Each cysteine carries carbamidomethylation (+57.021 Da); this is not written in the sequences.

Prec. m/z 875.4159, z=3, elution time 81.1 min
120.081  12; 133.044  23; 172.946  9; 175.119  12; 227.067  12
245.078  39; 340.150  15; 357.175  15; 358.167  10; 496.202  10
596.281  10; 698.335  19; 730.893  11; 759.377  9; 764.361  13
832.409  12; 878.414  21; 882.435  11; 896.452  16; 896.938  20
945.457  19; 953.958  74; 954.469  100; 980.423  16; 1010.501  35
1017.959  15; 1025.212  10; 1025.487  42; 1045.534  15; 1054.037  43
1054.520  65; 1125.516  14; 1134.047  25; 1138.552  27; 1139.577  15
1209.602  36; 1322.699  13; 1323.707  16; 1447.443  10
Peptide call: EDLCSIN[Deamidated]GAFGHLAIFNSCLQTR
Match probability: 0.90
Chemical formula: C112H174N32O37S2 | Calculated monoisotopic mass: 2623.2159 Da | Backbone bonds with an ion: 14 of 22 | Species: Mus musculus | Observed mass: 2623.226 Da | Order not shown by the fragments: E1-D2, G8-A9, F10-H12, S18-T22
Fragment assignments: imm F (120.081), imm C(cam) (133.044), y1 (175.119), b2-H2O (227.067), b2 (245.078), b3-H2O (340.150), internal IN[Deamidated]GA (357.175), b3 (358.167), y6 (764.361), y14^2 (832.409), y7 (878.414), y16^2 (896.452), y17-NH3^2 (945.457), y17^2 (953.958), y18^2 (1010.501), y8 (1025.487), y19^2 (1054.037), y20-NH3^2 (1125.516), y20^2 (1134.047), y9 (1138.552), y10 (1209.602), y11 (1322.699), y11 iso1 (1323.707)

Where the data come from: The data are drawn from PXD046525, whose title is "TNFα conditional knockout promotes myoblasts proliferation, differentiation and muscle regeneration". Sampled organism(s): Mus musculus. The study asks how loss of TNFα in muscle affects myoblast differentiation and which proteins in the TNFα pathway change. Primary myoblasts from floxed control and TNFα conditional knockout mice were differentiated for 2 days, and their nuclear and cytoplasmic proteins were profiled separately. Sample conditions: material: primary myoblasts; genotype: floxed control (Tnf flox); time: 2 days differentiation; extract: cytoplasmic protein fraction. Cleavage enzyme: trypsin. MS instrument: Orbitrap Exploris 480 | fragmentation: HCD.